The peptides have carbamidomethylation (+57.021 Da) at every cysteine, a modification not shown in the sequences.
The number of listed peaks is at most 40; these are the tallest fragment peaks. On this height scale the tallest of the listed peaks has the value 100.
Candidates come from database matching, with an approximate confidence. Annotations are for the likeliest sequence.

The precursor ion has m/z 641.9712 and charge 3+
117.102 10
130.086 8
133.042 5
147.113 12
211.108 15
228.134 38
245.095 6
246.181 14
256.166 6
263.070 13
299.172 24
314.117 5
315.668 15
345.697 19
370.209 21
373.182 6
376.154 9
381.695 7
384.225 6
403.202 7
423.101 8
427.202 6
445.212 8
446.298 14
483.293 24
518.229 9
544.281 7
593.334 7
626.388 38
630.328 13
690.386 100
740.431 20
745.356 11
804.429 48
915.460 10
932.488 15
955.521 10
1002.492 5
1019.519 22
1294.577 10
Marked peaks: 130.09: y1-NH3, 133.04: immonium C(cam), 147.11: y1, 211.11: b2-NH3, 228.13: b2, 245.10: internal-PM(ox), 246.18: y2, 256.17: internal-AAI, 263.07: internal-M(ox)D, 299.17: b3, 345.70: y6(2+), 370.21: b4, 376.15: internal-IM(ox)D, 384.23: internal-QAAI, 403.20: internal-AAIM(ox), 423.10: internal-M(ox)DC, 445.21: internal-PM(ox)SI, 446.30: y4, 483.29: b5, 544.28: internal-PM(ox)SIV, 593.33: y5, 626.39: y6-CH4SO, 630.33: b6, 690.39: y6, 740.43: y7-CH4SO, 745.36: b7, 804.43: y7, 915.46: y8-NH3, 932.49: y8, 955.52: y9-CH4SO, 1002.49: y9-NH3, 1019.52: y9, 1294.58: y11
Candidate peptides:
1. VQAAIM(ox)DCSQNPM(ox)SIVK [0.99]
Modified residues: oxidation on M6 and oxidation on M13; Precursor error: +0.9 ppm; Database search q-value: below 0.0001; Observed mass: 1922.892 Da; Residues the ladder does not order: V1-Q2, S14-I15

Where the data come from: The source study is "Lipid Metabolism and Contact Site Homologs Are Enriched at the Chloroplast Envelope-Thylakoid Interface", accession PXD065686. The sample was obtained from Lathyrus oleraceus. Pea chloroplasts were lysed, and membranes were separated on discontinuous then continuous sucrose gradients. Fractions were TCA-precipitated, gel-loaded and digested in-gel with trypsin. Peptides were run by nano-LC-MS/MS on a CSH C18 column with an Orbitrap Eclipse and searched with Mascot. Experimental condition: material: chloroplast membrane fraction; extract: sucrose gradient membrane fraction, in-gel tryptic digest. Enzymatic digestion was performed using trypsin. Which instrument? Orbitrap Eclipse.